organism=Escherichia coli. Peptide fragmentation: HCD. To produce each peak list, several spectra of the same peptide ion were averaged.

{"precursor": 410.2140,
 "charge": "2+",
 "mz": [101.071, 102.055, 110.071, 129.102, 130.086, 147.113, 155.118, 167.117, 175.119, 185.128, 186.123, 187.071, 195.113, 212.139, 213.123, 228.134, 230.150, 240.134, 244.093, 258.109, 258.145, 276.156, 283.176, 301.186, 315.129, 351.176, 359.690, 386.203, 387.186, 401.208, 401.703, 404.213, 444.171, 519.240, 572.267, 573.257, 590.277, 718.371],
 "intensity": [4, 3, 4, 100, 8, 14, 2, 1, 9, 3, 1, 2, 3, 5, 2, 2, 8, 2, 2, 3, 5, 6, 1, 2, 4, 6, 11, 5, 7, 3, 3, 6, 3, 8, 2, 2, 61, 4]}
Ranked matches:
1. TKADQEK 99%
Elemental formula: C33H58N10O14
Theoretical neutral mass: 818.4134 Da
Source protein: Elongation factor G (fusA, P0A6M8)
Position in protein: 424-430
Species: Escherichia coli
Stretches of unproven order: none
Fragment annotation:
- 147.113: y1 +K
- 276.156: y2 +E
- 404.213: y3 +Q
- 519.240: y4 +D
- 590.277: y5 +A
- 718.371: y6 +K
- 359.690: y6^2
- 230.150: b2 +TK
- 301.186: b3 +A
- 129.102: y1-H2O
- 130.086: y1-NH3
- 258.145: y2-H2O
- 386.203: y3-H2O
- 387.186: y3-NH3
- 572.267: y5-H2O
- 351.176: y6-NH3^2
- 212.139: b2-H2O
- 213.123: b2-NH3
- 283.176: b3-H2O
- 401.208: parent-H2O^2
- 401.703: parent-NH3^2
- 187.071: internal AD
- 244.093: internal DQ
- 258.109: internal QE
- 315.129: internal ADQ
- 444.171: internal ADQE
- 101.071: imm. Q
- 102.055: imm. E